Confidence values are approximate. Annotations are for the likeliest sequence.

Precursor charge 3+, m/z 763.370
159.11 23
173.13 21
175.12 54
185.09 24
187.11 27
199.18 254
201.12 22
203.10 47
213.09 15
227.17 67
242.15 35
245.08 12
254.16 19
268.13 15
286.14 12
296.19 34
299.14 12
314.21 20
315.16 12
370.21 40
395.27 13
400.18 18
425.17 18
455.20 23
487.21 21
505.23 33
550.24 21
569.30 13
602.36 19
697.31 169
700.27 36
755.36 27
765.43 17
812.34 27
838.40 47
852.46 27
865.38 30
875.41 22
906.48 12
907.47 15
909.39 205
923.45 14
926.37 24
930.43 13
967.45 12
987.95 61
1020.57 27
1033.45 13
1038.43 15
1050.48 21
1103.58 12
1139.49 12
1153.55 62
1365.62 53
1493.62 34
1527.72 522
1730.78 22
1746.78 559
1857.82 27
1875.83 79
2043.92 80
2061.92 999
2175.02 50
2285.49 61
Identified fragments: 175.12 = y1 +R; 550.24 = y4 +QC(cam)S; 697.31 = y5 +F; 812.34 = y6 +D; 909.39 = y7 +P; 455.20 = y7^2; 1038.43 = y8 +E; 1139.49 = y9 +T; 1493.62 = y12 +PEQ; 1746.78 = y14 +PR; 1875.83 = y15 +E; 987.95 = y16^2 +V; 2061.92 = y17 +S; 2175.02 = y18 +I; 227.17 = b2 +LI; 314.21 = b3 +S; 865.38 = y14-NH3^2; 1857.82 = y15-H2O; 2043.92 = y17-H2O; 296.19 = b3-H2O; 395.27 = b4-H2O; 199.18 = a2; 159.11 = int(SV-CO); 173.13 = int(IS-CO); 185.09 = int(PD-CO); 187.11 = int(SV); 201.12 = int(IS); 213.09 = int(PD); 254.16 = int(PR)
Candidate sequences: {"LISVEPRPEQTEPDFQC(cam)SR": 0.99}
Mods: carbamidomethylation on C17
Monoisotopic mass: 2287.0903 Da
Share of listed intensity explained: 69%
Cleavages seen: 13 of 18

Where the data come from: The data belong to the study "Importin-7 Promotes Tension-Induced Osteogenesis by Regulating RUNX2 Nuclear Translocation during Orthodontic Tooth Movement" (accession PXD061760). The sample was prepared from Rattus norvegicus. The proteins were cleaved with trypsin. What were the spectra measured on? Q Exactive. Processing: isotope clusters collapsed and converted to charge 1; other peaks left as measured.